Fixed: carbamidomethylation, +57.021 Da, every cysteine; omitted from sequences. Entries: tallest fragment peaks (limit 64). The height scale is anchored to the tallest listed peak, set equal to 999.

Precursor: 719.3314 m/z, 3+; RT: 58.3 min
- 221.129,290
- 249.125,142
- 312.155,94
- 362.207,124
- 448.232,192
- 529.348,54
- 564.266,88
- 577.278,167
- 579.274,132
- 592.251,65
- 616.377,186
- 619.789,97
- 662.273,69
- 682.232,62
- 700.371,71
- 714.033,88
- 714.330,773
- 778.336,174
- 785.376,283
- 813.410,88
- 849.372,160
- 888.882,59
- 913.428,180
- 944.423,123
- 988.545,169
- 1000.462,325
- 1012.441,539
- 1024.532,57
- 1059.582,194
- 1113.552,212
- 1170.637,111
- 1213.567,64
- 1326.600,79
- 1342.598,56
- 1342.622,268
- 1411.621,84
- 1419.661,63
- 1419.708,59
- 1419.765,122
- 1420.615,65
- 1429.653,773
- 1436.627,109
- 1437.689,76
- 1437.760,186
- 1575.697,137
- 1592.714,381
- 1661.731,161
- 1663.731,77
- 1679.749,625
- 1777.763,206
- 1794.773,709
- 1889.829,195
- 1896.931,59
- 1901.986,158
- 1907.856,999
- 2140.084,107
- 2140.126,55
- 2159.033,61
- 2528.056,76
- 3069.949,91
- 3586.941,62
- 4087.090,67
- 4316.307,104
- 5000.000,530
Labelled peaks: 448.23 -> y3, 577.28 -> y4, 714.33 -> y5, 785.38 -> y6, 913.43 -> y7, 1000.46 -> y8, 1113.55 -> y9, 1342.62 -> y11, 1429.65 -> y12, 1592.71 -> y13, 1679.75 -> y14, 1794.77 -> y15, 1907.86 -> y16, 249.13 -> b2, 362.21 -> b3, 564.27 -> b5, 1411.62 -> y12-H2O, 1575.70 -> y13-NH3, 1661.73 -> y14-H2O, 1777.76 -> y15-NH3, 888.88 -> y15-H2O++, 1889.83 -> y16-H2O, 221.13 -> a2
Top hit: TFLDSYSNDLSQAHECIR
P(correct): 0.99
Mods: only the fixed ones; Monoisotopic mass: 2154.9640 Da; Error: +3.9 ppm; Explained intensity: 60%; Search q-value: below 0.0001

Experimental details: Taxonomy: Adineta vaga. The sample: material: whole animal soluble protein extract. The digestion used trypsin. The spectra were recorded on timsTOF Pro.